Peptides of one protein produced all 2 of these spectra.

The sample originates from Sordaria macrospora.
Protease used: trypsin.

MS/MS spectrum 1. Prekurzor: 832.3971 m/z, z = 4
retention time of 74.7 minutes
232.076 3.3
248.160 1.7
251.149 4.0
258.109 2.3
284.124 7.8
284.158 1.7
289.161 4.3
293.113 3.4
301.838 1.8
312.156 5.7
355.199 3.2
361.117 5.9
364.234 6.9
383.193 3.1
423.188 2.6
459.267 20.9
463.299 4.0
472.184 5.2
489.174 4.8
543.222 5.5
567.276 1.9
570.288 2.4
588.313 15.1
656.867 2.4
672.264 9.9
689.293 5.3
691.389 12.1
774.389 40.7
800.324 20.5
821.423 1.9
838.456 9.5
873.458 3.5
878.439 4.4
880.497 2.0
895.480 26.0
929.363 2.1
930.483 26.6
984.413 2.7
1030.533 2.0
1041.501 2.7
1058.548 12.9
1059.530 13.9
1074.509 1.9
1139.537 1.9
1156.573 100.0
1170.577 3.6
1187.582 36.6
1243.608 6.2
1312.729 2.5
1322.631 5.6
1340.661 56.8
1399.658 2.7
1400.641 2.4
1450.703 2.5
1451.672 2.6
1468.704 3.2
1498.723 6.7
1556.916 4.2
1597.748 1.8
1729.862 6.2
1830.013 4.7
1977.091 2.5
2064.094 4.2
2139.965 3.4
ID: LHLVNNFGYEPDVC[Carbamidomethyl]AEQPSPEGVWEGINR 0.99
Assigned peaks:
- 289.161: y2
- 459.267: y4
- 588.313: y5
- 774.389: y6
- 873.458: y7
- 930.483: y8
- 1059.530: y9
- 1156.573: y10
- 1243.608: y11
- 1340.661: y12
- 1468.704: y13
- 1597.748: y14
- 2139.965: y19
- 251.149: b2
- 364.234: b3
- 463.299: b4
- 691.389: b6
- 838.456: b7
- 895.480: b8
- 1058.548: b9
- 1187.582: b10
- 1399.658: b12
- 1498.723: b13
- 1139.537: y10-NH3
- 1322.631: y12-H2O
- 1450.703: y13-H2O
- 1451.672: y13-NH3
- 821.423: b7-NH3
- 878.439: b8-NH3
- 1041.501: b9-NH3
- 232.076: internal-C[Carbamidomethyl]A
- 258.109: internal-EQ
- 284.124: internal-PEG
- 293.113: internal-YE
- 312.156: internal-PDV
- 361.117: internal-C[Carbamidomethyl]AE
- 383.193: internal-PEGV
- 472.184: internal-PDVC[Carbamidomethyl]
- 489.174: internal-C[Carbamidomethyl]AEQ
- 543.222: internal-PDVC[Carbamidomethyl]A
- 567.276: internal-PSPEGV
- 672.264: internal-PDVC[Carbamidomethyl]AE

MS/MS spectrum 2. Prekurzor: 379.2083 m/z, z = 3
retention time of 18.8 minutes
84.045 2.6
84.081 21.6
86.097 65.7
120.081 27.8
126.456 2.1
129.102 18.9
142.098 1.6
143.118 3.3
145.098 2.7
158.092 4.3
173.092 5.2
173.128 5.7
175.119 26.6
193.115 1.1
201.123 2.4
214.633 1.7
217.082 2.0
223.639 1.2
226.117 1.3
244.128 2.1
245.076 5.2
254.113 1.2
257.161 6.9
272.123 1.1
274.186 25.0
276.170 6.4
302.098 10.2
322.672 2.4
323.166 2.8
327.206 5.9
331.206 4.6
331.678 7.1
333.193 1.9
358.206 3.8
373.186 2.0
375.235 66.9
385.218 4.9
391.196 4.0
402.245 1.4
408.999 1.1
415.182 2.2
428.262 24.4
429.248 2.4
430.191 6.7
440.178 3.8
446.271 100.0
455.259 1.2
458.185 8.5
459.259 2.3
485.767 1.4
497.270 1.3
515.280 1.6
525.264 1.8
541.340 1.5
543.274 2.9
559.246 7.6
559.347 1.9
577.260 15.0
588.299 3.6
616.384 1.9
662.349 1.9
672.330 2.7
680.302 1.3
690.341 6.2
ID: FKDEGLATVR 0.98
Assigned peaks:
- 175.119: y1
- 274.186: y2
- 375.235: y3
- 446.271: y4
- 223.639: y4(2+)
- 276.170: b2
- 391.196: b3
- 577.260: b5
- 690.341: b6
- 158.092: y1-NH3
- 257.161: y2-NH3
- 358.206: y3-NH3
- 428.262: y4-H2O
- 429.248: y4-NH3
- 214.633: y4-H2O(2+)
- 541.340: y5-H2O
- 485.767: y9-H2O(2+)
- 373.186: b3-H2O
- 559.246: b5-H2O
- 672.330: b6-H2O
- 662.349: a6
- 145.098: internal-AT-CO
- 173.092: internal-AT
- 173.128: internal-TV-CO
- 201.123: internal-TV
- 217.082: internal-DE-CO
- 244.128: internal-KD
- 245.076: internal-DE
- 302.098: internal-DEG
- 415.182: internal-DEGL
- 430.191: internal-KDEG
- 84.045: immonium E-H2O
- 84.081: immonium K-NH3
- 86.097: immonium L/I
- 120.081: immonium F

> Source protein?
Tetrapyrrole biosynthesis uroporphyrinogen III synthase domain-containing protein (SMACR_03490, A0A8S8ZJ85).

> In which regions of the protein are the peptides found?
FKDEGLATVR (45-54), LHLVNNFGYEPDVCAEQPSPEGVWEGINR (268-296).

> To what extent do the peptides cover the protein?
Coverage by residue: 39 of 303 (13%).